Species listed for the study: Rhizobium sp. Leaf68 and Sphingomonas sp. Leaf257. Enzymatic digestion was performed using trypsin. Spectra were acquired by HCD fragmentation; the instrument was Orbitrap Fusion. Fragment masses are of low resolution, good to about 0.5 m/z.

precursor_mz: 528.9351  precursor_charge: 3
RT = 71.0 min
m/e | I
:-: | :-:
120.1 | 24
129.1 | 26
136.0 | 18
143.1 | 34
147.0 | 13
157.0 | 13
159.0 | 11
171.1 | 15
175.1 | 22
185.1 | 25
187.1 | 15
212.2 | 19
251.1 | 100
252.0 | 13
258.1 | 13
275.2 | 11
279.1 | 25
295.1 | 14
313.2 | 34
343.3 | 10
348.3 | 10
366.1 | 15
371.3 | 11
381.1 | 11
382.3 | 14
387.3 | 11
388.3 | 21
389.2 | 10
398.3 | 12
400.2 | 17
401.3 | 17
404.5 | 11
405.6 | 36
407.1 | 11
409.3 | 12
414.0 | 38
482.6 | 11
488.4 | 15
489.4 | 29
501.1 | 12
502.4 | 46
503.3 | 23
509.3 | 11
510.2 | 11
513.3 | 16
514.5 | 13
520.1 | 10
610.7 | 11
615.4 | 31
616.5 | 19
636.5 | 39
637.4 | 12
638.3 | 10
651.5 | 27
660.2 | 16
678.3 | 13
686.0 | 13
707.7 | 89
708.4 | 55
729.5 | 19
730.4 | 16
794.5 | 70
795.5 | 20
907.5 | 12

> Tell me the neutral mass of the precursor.
Neutral mass = 3 × (m/z − 1.00728) = 1583.783 Da.

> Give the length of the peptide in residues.
14 residues in total.

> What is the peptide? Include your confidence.
- DYSPSQISAFTLQK	secure, 99%

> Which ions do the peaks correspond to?
ion	m/z
y1	147.0
y2	275.2
y3	388.3
y4	489.4
y5	636.5
y7	794.5
y8	907.5
y11 2+	610.7
b2	279.1
b3	366.1
b6	678.3
y1-H2O	129.1
y3-NH3	371.3
a2	251.1
immonium F	120.1
immonium Y	136.0
y5 13C	637.4
y7 13C	795.5

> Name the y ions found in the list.
y1, y2, y3, y4, y5, y7, y8 and y11.